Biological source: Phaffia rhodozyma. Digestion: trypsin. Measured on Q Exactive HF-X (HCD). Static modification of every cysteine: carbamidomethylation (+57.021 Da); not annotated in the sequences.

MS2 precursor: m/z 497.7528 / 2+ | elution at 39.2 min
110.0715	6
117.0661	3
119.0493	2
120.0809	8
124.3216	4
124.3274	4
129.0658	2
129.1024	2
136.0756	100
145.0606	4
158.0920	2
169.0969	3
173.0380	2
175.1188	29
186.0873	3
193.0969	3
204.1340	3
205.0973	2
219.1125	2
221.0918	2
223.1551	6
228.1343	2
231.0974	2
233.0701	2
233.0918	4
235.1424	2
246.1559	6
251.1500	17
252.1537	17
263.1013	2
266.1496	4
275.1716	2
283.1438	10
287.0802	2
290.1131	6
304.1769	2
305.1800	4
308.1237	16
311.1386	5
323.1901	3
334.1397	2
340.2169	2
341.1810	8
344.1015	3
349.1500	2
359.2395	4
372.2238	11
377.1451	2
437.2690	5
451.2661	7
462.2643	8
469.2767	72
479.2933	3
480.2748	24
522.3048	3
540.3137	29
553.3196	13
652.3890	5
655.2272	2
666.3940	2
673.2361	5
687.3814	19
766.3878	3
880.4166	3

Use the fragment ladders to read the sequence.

The precursor appears at m/z 497.7528 with charge 2+; its neutral mass is 993.491 Da.

y series, read from the C-terminus, starting from water plus a proton (19.018):
y2 204.1340: +185.1162 = a gap consistent with G + K
y3 275.1716: +71.0376 = A
y4 372.2238: +97.0522 = P
y5 469.2767: +97.0529 = P
y6 540.3137: +71.0370 = A
y7 687.3814: +147.0677 = F
Mass difference, last y ion to MH+: 307.12 = a gap consistent with C(+57.02) + F

We read the b series from the N-terminus, starting from a proton (1.007):
b2 145.0606: +144.0533 = a gap consistent with G + S
b3 308.1237: +163.0631 = Y

Sequence with mass gaps: [144.0533 Da]YFAPPA[185.1162 Da].

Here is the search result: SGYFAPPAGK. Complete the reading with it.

SG weighs 144.053, for the gap of 144.0533.
GK weighs 185.116, for the gap of 185.1162.
The whole peptide comes to 993.492 Da, against 993.491 measured.

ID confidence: high
Peak annotations: a2 at 117.0661, immonium F at 120.0809, internal AG at 129.0658, y1-H2O at 129.1024, immonium Y at 136.0756, b2 at 145.0606, internal AP at 169.0969, internal GY-CO at 193.0969, y2 at 204.1340, internal FA at 219.1125, internal GY at 221.0918, y5++ at 235.1424, internal APP at 266.1496, y3 at 275.1716, internal YF-CO at 283.1438, b3-H2O at 290.1131, b3 at 308.1237, internal YF at 311.1386, y4 at 372.2238, y5 at 469.2767, y6 at 540.3137, y7 at 687.3814